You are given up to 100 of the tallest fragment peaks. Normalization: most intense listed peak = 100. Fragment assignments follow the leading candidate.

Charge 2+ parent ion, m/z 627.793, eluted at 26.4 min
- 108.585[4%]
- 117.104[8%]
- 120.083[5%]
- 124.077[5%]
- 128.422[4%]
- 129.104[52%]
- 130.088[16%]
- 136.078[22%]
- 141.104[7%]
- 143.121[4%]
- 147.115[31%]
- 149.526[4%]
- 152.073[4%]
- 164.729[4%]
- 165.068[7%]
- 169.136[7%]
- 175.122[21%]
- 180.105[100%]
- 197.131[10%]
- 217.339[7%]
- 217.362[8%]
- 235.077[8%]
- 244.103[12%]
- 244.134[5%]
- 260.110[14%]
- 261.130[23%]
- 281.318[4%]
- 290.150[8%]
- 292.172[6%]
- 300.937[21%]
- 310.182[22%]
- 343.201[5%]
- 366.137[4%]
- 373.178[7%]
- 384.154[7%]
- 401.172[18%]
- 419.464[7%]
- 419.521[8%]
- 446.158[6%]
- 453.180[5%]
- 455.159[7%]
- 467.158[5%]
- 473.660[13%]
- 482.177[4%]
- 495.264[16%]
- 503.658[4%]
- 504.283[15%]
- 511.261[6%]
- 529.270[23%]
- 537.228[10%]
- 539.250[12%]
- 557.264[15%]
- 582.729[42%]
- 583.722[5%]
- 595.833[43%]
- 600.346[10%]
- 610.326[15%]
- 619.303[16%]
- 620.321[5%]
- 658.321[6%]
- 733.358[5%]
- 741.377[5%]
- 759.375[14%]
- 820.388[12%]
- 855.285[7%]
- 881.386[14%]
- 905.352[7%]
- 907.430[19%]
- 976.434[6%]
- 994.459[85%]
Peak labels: y1 at 175.122, y2 at 290.150, y4 at 504.283, y5 at 619.303, y6 at 733.358, y7 at 820.388, y8 at 907.430, y9 at 994.459, b2 at 261.130, y9-H2O at 976.434, b2-CH4SO at 197.131
Candidates, best first:
1. LM[+15.9949]SSSNDTIDR	99%
Formula: C48H83N15O22S | Precursor neutral mass: 1253.571 Da | Order taken from the database: L1-M2, T8-I9

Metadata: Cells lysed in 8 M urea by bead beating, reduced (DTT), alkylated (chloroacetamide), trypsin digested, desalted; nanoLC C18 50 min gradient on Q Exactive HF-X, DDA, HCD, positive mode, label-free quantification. Sample details: material: bacterial cells; medium: meat simulation medium; time: exponential growth phase. Digestion: trypsin. Instrument = Q Exactive HF-X; fragmentation = HCD.